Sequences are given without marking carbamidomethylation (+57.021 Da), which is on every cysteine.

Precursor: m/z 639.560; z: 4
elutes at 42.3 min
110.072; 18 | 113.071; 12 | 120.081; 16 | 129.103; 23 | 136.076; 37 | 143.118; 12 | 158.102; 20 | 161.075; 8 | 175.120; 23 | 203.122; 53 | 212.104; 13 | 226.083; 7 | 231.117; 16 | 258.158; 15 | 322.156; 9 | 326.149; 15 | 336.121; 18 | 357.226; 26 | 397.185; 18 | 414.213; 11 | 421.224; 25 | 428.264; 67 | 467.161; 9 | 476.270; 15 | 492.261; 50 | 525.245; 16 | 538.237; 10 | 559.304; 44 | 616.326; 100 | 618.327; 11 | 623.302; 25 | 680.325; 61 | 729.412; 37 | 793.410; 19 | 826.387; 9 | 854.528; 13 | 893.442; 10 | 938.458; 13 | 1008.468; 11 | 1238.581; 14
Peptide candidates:
  MVDGYMKLYHPNNAQLGMAVM[Oxidation]R | 0.90
Molecular formula: C110H175N31O31S4; Monoisotopic mass: 2554.1953 Da; Intensity explained: 79%; Bonds covered: 10 of 21; Protein: Histone-lysine N-methyltransferase SMYD1 (SMYD1, Q8NB12); Organism: Homo sapiens; Observed mass: 2554.211 Da; Residues the ladder does not order: M1-V2, D3-L8, Y9-H10, P11-Q15
Fragment ions:
110.072; 18 = imm. H | 113.071; 12 = unassigned | 120.081; 16 = unassigned | 129.103; 23 = unassigned | 136.076; 37 = imm. Y | 143.118; 12 = unassigned | 158.102; 20 = unassigned | 161.075; 8 = unassigned | 175.120; 23 = y1 | 203.122; 53 = a2 | 212.104; 13 = unassigned | 226.083; 7 = unassigned | 231.117; 16 = b2 | 258.158; 15 = y2-CH4SO | 322.156; 9 = y2 | 326.149; 15 = internal PNN | 336.121; 18 = internal DGY | 357.226; 26 = y3-CH4SO | 397.185; 18 = internal PNNA | 414.213; 11 = internal LYH | 421.224; 25 = y3 | 428.264; 67 = y4-CH4SO | 467.161; 9 = internal DGYM | 476.270; 15 = unassigned | 492.261; 50 = y4 | 525.245; 16 = internal PNNAQ | 538.237; 10 = unassigned | 559.304; 44 = y5-CH4SO | 616.326; 100 = y6-CH4SO | 618.327; 11 = unassigned | 623.302; 25 = y5 | 680.325; 61 = y6 | 729.412; 37 = y7-CH4SO | 793.410; 19 = y7 | 826.387; 9 = unassigned | 854.528; 13 = unassigned | 893.442; 10 = unassigned | 938.458; 13 = b8 | 1008.468; 11 = unassigned | 1238.581; 14 = b10

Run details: The biological source of the sample is Homo sapiens. The sample was digested using trypsin. Ion dissociation was performed by HCD.